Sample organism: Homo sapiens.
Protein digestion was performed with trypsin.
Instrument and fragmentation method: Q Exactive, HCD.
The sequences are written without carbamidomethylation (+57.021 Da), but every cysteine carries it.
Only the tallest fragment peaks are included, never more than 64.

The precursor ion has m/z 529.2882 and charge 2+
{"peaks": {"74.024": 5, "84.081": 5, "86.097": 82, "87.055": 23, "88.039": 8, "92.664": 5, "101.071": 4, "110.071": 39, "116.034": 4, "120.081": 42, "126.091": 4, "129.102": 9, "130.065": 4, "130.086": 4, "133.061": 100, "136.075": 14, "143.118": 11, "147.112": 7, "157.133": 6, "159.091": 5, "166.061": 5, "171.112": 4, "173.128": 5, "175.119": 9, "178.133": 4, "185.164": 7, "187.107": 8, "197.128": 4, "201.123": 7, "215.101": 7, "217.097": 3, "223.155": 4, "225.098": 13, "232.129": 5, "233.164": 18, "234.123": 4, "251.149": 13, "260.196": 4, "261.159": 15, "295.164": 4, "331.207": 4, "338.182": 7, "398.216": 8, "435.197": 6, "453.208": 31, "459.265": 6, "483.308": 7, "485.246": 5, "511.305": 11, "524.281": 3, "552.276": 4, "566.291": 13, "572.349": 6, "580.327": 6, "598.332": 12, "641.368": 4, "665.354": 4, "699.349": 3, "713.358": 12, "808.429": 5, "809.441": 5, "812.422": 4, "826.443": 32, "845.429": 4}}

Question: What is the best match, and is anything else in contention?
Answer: IFIHSLDVN - very high, 98%

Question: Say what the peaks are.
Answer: 133.061: y_1 | 232.129: y_2 | 261.159: b_2 | 511.305: b_4 | 598.332: b_5 | 826.443: b_7 | 116.034: y_1-NH3 | 215.101: y_2-NH3 | 580.327: b_5-H2O | 808.429: b_7-H2O | 233.164: a_2 | 483.308: a_4 | 173.128: int. SL-CO | 201.123: int. SL | 223.155: int. IH-CO | 225.098: int. HS | 251.149: int. IH | 338.182: int. IHS | 398.216: int. FIH | 453.208: int. HSLD | 485.246: int. FIHS | 86.097: immonium L/I | 87.055: immonium N | 88.039: immonium D | 110.071: immonium H | 120.081: immonium F

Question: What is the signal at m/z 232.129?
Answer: m/z 232.129 is due to y_2, that is, the last 2 residues (VN), charge 1+.